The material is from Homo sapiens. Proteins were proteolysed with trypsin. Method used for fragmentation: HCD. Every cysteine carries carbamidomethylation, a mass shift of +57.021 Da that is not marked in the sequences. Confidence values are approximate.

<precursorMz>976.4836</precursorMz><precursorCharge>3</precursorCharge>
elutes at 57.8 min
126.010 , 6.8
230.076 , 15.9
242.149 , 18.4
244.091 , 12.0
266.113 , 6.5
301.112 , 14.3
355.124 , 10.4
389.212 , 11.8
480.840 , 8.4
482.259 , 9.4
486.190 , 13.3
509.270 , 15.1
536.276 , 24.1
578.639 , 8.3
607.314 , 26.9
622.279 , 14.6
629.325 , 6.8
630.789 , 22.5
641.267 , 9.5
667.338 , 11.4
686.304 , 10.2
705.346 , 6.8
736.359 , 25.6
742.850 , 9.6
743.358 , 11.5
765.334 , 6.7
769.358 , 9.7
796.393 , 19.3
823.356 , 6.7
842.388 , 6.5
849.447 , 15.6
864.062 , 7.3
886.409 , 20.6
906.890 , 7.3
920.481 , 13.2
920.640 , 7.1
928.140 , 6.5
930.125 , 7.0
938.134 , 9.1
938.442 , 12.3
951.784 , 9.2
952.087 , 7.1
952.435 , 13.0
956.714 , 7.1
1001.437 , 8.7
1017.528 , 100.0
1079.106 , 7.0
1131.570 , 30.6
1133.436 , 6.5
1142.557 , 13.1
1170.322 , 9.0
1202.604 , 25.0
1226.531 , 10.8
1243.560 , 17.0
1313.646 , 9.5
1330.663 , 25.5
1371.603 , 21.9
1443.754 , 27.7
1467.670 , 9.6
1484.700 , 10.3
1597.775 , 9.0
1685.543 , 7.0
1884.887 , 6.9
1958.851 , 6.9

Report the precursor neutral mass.
2926.429 Da; that is (m/z − 1.00728) times 3.

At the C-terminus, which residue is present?
The residue is lysine (K).

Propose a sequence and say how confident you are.
#1 DNANANKGTLEDQIIQANPALEAFGNAK [firm]

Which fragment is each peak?
| m/z | ion |
|---|---|
| 230.076 | b2 |
| 242.149 | QI internal |
| 244.091 | DQ internal |
| 301.112 | b3 |
| 389.212 | y4 |
| 482.259 | PALEA internal |
| 486.190 | b5 |
| 509.270 | y10²⁺ |
| 536.276 | y5 |
| 607.314 | y6 |
| 622.279 | b12²⁺ |
| 629.325 | PALEAF internal |
| 686.304 | b13²⁺ |
| 736.359 | y7 |
| 742.850 | b14²⁺ |
| 743.358 | b14²⁺+i |
| 849.447 | y8 |
| 886.409 | b9 |
| 920.481 | y9 |
| 938.134 | y27³⁺ |
| 1017.528 | y10 |
| 1131.570 | y11 |
| 1202.604 | y12 |
| 1226.531 | b12-NH3 |
| 1243.560 | b12 |
| 1313.646 | y13-NH3 |
| 1330.663 | y13 |
| 1371.603 | b13 |
| 1443.754 | y14 |
| 1467.670 | b14-NH3 |
| 1484.700 | b14 |
| 1597.775 | b15 |